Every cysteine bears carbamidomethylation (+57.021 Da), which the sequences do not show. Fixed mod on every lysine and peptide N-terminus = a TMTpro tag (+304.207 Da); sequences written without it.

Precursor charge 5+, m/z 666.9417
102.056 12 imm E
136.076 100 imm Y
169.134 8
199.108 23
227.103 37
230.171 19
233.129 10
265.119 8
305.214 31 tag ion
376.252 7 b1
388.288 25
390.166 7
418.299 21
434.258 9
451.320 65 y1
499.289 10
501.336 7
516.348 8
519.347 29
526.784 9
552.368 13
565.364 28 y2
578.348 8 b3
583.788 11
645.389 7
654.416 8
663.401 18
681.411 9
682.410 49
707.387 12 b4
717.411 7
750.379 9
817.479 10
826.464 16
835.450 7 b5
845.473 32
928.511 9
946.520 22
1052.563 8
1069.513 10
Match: ATTEQSGPVGGDNVDSNVLPYCSINK
Certainty: 60%

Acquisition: Organism of origin: Arabidopsis thaliana. Sample details: material: seedlings; medium: MS solid medium. The proteins underwent trypsin digestion. The instrument was Q Exactive HF, and the fragmentation method was HCD.